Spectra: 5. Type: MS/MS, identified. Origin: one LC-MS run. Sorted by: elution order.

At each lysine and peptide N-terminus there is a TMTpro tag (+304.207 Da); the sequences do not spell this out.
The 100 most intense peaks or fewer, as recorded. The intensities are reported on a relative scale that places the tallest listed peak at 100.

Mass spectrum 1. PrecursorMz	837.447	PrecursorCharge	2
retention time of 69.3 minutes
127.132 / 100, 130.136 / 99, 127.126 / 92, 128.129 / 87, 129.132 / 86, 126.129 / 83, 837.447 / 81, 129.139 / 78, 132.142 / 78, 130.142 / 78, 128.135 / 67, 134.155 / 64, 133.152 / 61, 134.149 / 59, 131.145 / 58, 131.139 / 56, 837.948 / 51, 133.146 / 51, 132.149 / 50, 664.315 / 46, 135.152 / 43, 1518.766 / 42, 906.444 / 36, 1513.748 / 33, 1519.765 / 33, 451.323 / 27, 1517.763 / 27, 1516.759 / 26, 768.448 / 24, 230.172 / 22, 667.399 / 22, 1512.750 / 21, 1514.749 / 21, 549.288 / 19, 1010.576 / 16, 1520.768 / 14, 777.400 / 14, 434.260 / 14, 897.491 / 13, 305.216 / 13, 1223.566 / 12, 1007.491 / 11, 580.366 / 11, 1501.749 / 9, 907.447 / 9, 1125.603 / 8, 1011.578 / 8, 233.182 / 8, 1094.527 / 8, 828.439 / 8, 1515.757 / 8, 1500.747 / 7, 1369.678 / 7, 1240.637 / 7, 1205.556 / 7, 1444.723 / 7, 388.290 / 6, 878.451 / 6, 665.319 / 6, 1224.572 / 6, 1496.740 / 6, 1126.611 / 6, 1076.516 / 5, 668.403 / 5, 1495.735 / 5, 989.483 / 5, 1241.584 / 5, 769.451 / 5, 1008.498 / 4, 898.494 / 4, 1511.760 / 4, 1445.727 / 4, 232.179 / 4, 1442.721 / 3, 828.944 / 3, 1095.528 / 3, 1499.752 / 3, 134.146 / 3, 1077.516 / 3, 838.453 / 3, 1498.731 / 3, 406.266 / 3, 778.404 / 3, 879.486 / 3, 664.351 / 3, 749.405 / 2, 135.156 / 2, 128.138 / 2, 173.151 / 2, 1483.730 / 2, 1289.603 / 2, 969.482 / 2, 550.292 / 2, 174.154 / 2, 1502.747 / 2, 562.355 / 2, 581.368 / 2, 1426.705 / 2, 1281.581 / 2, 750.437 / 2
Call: EDDLETSEK, probability 0.99
PTMs: only the fixed ones
Bond coverage: 8 of 8
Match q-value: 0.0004
Assignments: tag reporter = 126.129; tag reporter = 127.126; tag reporter = 127.132; tag reporter = 128.129; tag reporter = 128.135; tag reporter = 128.138; tag reporter = 129.132; tag reporter = 129.139; tag reporter = 130.136; tag reporter = 130.142; tag reporter = 131.139; tag reporter = 131.145; tag reporter = 132.142; tag reporter = 132.149; tag reporter = 133.146; tag reporter = 133.152; tag reporter = 134.146; tag reporter = 134.149; tag reporter = 134.155; tag reporter = 135.152; tag reporter = 135.156; intact tag = 305.216; a1 = 406.266; b1 = 434.260; y1 = 451.323; b2 = 549.288; b2 13C = 550.292; y2-H2O = 562.355; y2 = 580.366; y2 13C = 581.368; b3 = 664.315; b3 13C = 665.319; y3 = 667.399; y3 13C = 668.403; a4 = 749.405; y4-H2O = 750.437; y4 = 768.448; y4 13C = 769.451; b4 = 777.400; b4 13C = 778.404; parent-H2O++ = 828.439; parent-H2O++ 13C = 828.944; parent++ = 837.447; parent++ 13C = 837.948; parent++ 13C2 = 838.453; a5 = 878.451; y5-H2O = 879.486; y5 = 897.491; y5 13C = 898.494; b5 = 906.444; b5 13C = 907.447; b6-H2O = 989.483; b6 = 1007.491; b6 13C = 1008.498; y6 = 1010.576; y6 13C = 1011.578; b7-H2O = 1076.516; b7-H2O 13C = 1077.516; b7 = 1094.527; b7 13C = 1095.528; y7 = 1125.603; y7 13C = 1126.611; b8-H2O = 1205.556; b8 = 1223.566; b8 13C = 1224.572; y8 = 1240.637

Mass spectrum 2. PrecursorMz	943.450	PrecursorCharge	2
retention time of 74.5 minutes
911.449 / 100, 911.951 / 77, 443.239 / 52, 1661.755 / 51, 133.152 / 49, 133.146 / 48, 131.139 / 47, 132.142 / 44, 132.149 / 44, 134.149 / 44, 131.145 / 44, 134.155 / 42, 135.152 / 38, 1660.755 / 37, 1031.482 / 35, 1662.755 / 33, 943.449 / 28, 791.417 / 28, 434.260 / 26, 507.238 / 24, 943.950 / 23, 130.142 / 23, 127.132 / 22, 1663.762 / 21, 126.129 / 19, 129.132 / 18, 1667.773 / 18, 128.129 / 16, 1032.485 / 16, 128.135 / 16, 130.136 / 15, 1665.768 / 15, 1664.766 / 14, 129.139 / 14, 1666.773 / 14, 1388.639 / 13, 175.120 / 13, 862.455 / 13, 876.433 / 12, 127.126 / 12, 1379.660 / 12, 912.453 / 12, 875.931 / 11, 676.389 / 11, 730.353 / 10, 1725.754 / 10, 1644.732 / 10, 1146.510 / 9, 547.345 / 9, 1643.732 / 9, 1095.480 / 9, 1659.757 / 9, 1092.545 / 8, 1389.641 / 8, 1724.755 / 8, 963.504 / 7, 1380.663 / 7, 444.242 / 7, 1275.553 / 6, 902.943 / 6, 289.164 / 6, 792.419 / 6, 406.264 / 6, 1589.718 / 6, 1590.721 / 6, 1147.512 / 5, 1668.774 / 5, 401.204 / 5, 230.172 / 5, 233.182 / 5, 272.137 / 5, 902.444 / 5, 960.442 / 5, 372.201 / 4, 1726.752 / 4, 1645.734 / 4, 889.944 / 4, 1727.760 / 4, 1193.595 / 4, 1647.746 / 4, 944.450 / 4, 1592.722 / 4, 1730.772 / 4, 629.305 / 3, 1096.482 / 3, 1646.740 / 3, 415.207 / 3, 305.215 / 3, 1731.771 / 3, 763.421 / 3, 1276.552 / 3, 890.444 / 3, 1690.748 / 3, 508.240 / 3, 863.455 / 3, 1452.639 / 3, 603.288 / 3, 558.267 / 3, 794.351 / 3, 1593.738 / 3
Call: ELEDATETADAM[+15.9949]NR, probability 0.99
PTMs: oxidation on M12
Bond coverage: 11 of 13
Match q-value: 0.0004
Assignments: tag reporter = 126.129; tag reporter = 127.126; tag reporter = 127.132; tag reporter = 128.129; tag reporter = 128.135; tag reporter = 129.132; tag reporter = 129.139; tag reporter = 130.136; tag reporter = 130.142; tag reporter = 131.139; tag reporter = 131.145; tag reporter = 132.142; tag reporter = 132.149; tag reporter = 133.146; tag reporter = 133.152; tag reporter = 134.149; tag reporter = 134.155; tag reporter = 135.152; y1 = 175.120; y2-NH3 = 272.137; y2 = 289.164; intact tag = 305.215; y3-CH4SO = 372.201; a1 = 406.264; b1 = 434.260; y4-CH4SO = 443.239; y4-CH4SO 13C = 444.242; y4 = 507.238; y4 13C = 508.240; b2 = 547.345; y5-CH4SO = 558.267; y6-CH4SO = 629.305; b3 = 676.389; y7-CH4SO = 730.353; a4 = 763.421; b4 = 791.417; b4 13C = 792.419; y7 = 794.351; b5 = 862.455; b5 13C = 863.455; parent-CH4SO++ = 911.449; parent-CH4SO++ 13C = 911.951; parent-CH4SO++ 13C2 = 912.453; parent++ = 943.449; parent++ 13C = 943.950; parent++ 13C2 = 944.450; y9-CH4SO = 960.442; b6 = 963.504; y10-CH4SO = 1031.482; y10-CH4SO 13C = 1032.485; b7 = 1092.545; y10 = 1095.480; y10 13C = 1096.482; y11-CH4SO = 1146.510; y11-CH4SO 13C = 1147.512; b8 = 1193.595; y12-CH4SO = 1275.553; y12-CH4SO 13C = 1276.552; b10 = 1379.660; b10 13C = 1380.663; y13-CH4SO = 1388.639; y13-CH4SO 13C = 1389.641; y13 = 1452.639

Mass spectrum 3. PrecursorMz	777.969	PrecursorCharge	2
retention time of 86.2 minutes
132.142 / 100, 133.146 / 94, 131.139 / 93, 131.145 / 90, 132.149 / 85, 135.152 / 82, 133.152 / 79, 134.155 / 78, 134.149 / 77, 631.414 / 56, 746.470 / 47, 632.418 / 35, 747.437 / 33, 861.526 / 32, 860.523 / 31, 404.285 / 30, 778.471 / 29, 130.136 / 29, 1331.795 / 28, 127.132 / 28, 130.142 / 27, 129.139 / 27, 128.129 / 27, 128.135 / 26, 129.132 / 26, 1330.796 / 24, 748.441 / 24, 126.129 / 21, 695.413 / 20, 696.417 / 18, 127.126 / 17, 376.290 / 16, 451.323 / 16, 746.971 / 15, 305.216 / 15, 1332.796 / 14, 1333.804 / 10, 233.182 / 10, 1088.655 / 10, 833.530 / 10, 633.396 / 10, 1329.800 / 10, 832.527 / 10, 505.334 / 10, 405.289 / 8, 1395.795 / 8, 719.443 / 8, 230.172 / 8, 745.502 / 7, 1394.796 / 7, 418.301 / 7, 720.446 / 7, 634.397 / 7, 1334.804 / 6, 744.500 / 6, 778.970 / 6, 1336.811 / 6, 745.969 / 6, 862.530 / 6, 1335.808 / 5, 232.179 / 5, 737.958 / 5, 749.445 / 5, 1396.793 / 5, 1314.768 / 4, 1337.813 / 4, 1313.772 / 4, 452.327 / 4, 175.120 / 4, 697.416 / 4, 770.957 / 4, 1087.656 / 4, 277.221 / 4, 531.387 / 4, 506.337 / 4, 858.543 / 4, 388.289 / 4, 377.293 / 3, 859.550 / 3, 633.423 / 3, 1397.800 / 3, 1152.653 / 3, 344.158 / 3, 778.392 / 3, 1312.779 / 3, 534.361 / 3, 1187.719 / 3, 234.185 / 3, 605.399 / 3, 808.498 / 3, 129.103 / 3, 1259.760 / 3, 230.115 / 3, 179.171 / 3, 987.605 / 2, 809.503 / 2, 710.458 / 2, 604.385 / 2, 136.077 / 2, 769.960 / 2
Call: VTQNLPM[+15.9949]K, probability 0.99
PTMs: oxidation on M7
Bond coverage: 6 of 7
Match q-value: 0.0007
Assignments: tag reporter = 126.129; tag reporter = 127.126; tag reporter = 127.132; tag reporter = 128.129; tag reporter = 128.135; tag reporter = 129.132; tag reporter = 129.139; tag reporter = 130.136; tag reporter = 130.142; tag reporter = 131.139; tag reporter = 131.145; tag reporter = 132.142; tag reporter = 132.149; tag reporter = 133.146; tag reporter = 133.152; tag reporter = 134.149; tag reporter = 134.155; tag reporter = 135.152; intact tag = 305.216; internal-TQN = 344.158; a1 = 376.290; a1 13C = 377.293; b1 = 404.285; b1 13C = 405.289; y1 = 451.323; y1 13C = 452.327; b2 = 505.334; b2 13C = 506.337; y2-CH4SO = 534.361; a3 = 605.399; y3-CH4SO = 631.414; y3-CH4SO 13C = 632.418; b3 = 633.396; y3-CH4SO 13C2 = 633.423; b3 13C = 634.397; y3 = 695.413; y3 13C = 696.417; y3 13C2 = 697.416; a4 = 719.443; a4 13C = 720.446; y4-CH4SO = 744.500; parent-CH4SO++ = 745.969; b4 = 747.437; b4 13C = 748.441; b4 13C2 = 749.445; y4 = 808.498; y4 13C = 809.503; a5 = 832.527; a5 13C = 833.530; y5-CH4SO = 858.543; y5-CH4SO 13C = 859.550; b5 = 860.523; b5 13C = 861.526; b5 13C2 = 862.530; y7-CH4SO = 1087.656

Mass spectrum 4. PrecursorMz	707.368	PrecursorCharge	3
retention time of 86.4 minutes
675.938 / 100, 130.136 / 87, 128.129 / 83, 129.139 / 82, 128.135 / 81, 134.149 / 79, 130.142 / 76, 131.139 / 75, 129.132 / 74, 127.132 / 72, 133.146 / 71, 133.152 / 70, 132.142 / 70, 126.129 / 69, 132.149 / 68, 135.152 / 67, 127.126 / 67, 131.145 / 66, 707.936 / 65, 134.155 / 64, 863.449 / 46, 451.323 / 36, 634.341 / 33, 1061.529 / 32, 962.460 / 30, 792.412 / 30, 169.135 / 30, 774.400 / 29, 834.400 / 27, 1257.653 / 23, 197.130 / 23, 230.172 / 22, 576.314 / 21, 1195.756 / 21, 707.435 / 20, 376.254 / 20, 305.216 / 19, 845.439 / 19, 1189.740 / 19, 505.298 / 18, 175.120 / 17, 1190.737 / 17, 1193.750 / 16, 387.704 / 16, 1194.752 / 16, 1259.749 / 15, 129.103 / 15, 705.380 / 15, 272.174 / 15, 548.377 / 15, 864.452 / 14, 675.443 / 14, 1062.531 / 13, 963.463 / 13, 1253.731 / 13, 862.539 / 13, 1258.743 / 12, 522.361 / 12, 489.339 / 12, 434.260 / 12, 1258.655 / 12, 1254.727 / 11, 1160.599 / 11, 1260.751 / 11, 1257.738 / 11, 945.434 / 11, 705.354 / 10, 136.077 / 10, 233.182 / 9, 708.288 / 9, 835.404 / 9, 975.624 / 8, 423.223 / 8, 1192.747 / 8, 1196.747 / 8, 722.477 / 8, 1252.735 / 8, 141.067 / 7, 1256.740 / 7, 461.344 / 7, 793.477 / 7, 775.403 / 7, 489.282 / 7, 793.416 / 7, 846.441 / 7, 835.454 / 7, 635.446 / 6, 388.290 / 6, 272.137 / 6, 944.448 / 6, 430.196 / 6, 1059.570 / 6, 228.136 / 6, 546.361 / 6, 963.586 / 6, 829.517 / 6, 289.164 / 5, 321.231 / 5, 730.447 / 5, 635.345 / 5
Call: EAEASAPVVQEESSINR, probability 0.99
PTMs: only the fixed ones
Bond coverage: 15 of 16
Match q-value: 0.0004
Assignments: tag reporter = 126.129; tag reporter = 127.126; tag reporter = 127.132; tag reporter = 128.129; tag reporter = 128.135; tag reporter = 129.132; tag reporter = 129.139; tag reporter = 130.136; tag reporter = 130.142; tag reporter = 131.139; tag reporter = 131.145; tag reporter = 132.142; tag reporter = 132.149; tag reporter = 133.146; tag reporter = 133.152; tag reporter = 134.149; tag reporter = 134.155; tag reporter = 135.152; y1 = 175.120; y2-NH3 = 272.137; y2 = 289.164; intact tag = 305.216; b1 = 434.260; y4 = 489.282; b2 = 505.298; y5 = 576.314; b3 = 634.341; b3 13C = 635.345; y6 = 705.354; b4 = 705.380; b5-H2O = 774.400; b5-H2O 13C = 775.403; b5 = 792.412; b5 13C = 793.416; y7 = 834.400; y7 13C = 835.404; a6 = 835.454; b6-H2O = 845.439; b6-H2O 13C = 846.441; b6 = 863.449; b6 13C = 864.452; y8-H2O = 944.448; y8-NH3 = 945.434; y8 = 962.460; y8 13C = 963.463; b8 = 1059.570; y9 = 1061.529; y9 13C = 1062.531; y10 = 1160.599; y11 = 1257.653; y11 13C = 1258.655

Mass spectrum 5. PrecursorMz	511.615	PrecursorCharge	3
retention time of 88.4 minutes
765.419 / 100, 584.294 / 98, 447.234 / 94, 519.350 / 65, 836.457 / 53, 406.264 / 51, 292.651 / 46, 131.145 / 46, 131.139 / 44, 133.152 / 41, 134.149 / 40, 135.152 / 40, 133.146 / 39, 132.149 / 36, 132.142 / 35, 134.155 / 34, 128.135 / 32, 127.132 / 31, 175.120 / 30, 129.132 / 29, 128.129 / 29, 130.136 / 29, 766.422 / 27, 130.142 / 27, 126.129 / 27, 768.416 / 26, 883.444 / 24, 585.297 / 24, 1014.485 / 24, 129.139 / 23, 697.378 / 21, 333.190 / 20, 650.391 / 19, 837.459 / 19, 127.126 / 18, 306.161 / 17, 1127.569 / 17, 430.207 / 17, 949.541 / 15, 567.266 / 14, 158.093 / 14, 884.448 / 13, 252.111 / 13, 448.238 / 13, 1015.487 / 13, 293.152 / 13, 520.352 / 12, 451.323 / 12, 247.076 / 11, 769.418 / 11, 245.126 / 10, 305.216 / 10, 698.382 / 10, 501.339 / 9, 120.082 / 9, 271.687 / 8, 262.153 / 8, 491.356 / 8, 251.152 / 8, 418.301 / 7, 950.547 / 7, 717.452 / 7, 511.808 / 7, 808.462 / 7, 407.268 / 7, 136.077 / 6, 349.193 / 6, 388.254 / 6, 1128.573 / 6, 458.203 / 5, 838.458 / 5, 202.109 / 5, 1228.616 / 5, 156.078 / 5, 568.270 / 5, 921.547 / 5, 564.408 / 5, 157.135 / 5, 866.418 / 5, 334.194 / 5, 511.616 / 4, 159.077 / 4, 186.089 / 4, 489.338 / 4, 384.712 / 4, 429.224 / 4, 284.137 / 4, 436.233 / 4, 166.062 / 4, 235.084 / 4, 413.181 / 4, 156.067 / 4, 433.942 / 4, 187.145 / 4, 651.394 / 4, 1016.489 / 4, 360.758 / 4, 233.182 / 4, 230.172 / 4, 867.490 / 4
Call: TIMDALHNASR, probability 0.99
PTMs: only the fixed ones
Bond coverage: 10 of 10
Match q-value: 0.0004
Assignments: tag reporter = 126.129; tag reporter = 127.126; tag reporter = 127.132; tag reporter = 128.129; tag reporter = 128.135; tag reporter = 129.132; tag reporter = 129.139; tag reporter = 130.136; tag reporter = 130.142; tag reporter = 131.139; tag reporter = 131.145; tag reporter = 132.142; tag reporter = 132.149; tag reporter = 133.146; tag reporter = 133.152; tag reporter = 134.149; tag reporter = 134.155; tag reporter = 135.152; y1-NH3 = 158.093; internal-AS = 159.077; y1 = 175.120; internal-NA = 186.089; y2-NH3 = 245.126; internal-MD = 247.076; internal-LH = 251.152; internal-HN = 252.111; y2 = 262.153; y5-NH3++ = 284.137; y5++ = 292.651; y5++ 13C = 293.152; intact tag = 305.216; y3 = 333.190; y3 13C = 334.194; y6++ = 349.193; y7++ = 384.712; b1 = 406.264; b1 13C = 407.268; y4-H2O = 429.224; y4-NH3 = 430.207; internal-ALHN = 436.233; y4 = 447.234; y4 13C = 448.238; a2 = 491.356; b2-H2O = 501.339; parent+++ = 511.616; b2 = 519.350; b2 13C = 520.352; y5-NH3 = 567.266; y5-NH3 13C = 568.270; y5 = 584.294; y5 13C = 585.297; b3 = 650.391; b3 13C = 651.394; y6 = 697.378; y6 13C = 698.382; b4 = 765.419; b4 13C = 766.422; y7 = 768.416; y7 13C = 769.418; a5 = 808.462; b5 = 836.457; b5 13C = 837.459; b5 13C2 = 838.458; y8-NH3 = 866.418; y8 = 883.444; y8 13C = 884.448; a6 = 921.547; b6 = 949.541; b6 13C = 950.547; y9 = 1014.485; y9 13C = 1015.487; y9 13C2 = 1016.489; y10 = 1127.569; y10 13C = 1128.573

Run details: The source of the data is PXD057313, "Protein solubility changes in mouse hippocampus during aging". Source species: Mus musculus. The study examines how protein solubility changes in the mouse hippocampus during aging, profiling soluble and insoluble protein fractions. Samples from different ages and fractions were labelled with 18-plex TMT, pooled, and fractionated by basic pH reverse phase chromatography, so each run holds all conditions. Experimental condition: run type: fraction series; material: hippocampus; fraction: 7. The proteins had been digested by trypsin. Recorded with HCD fragmentation (instrument: Orbitrap Exploris 480).